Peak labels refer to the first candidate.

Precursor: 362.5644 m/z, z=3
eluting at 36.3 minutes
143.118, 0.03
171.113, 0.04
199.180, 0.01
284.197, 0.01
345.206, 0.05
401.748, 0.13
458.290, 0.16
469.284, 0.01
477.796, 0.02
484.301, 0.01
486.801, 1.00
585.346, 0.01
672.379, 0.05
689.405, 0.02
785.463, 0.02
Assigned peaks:
* 689.405 = y6
* 345.206 = y6++
* 401.748 = y7++
* 458.290 = y8++
* 486.801 = y9++
* 171.113 = b2
* 284.197 = b3
* 484.301 = y4-NH3
* 585.346 = y5-NH3
* 672.379 = y6-NH3
* 785.463 = y7-NH3
* 477.796 = y9-H2O++
* 143.118 = a2
Peptide call: IGLLSTLRGR
Probability correct: 0.90
Could also be: none close
Molecular formula: C47H88N16O13; Error: -0.3 ppm; Matched intensity: 99%; Bond coverage: 4 of 9; Order taken from the database: S5-R10

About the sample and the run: The spectra were recorded with HCD fragmentation. The sample consists of synthetic peptides.